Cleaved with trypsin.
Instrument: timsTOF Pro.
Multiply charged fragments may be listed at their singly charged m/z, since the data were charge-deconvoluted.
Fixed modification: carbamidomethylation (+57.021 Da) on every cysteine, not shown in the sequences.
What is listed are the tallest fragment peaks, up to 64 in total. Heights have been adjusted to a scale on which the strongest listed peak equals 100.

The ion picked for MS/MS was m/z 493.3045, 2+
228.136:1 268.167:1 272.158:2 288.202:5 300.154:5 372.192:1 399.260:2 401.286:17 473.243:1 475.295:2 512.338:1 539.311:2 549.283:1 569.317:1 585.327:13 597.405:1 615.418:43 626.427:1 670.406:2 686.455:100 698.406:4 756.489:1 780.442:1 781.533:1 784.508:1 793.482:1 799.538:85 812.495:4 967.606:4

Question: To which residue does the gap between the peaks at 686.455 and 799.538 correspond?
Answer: The difference is 113.083, which corresponds to leucine or isoleucine (L/I), residue mass 113.084.

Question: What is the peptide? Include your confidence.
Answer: GEIAK(+86.04)IIR
Certainty: good, 90%
Alternatives: n/a

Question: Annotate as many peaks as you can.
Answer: 272.158 = a3; 288.202 = y2; 300.154 = b3; 399.260 = internal-IAK(+86.04); 401.286 = y3; 585.327 = b5; 597.405 = y4-18; 615.418 = y4; 686.455 = y5; 698.406 = b6; 793.482 = b7-18; 799.538 = y6

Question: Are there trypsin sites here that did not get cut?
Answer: No missed sites.

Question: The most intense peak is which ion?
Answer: At m/z 686.455: y5, corresponding to the last 5 residues (AKIIR), charge 1+.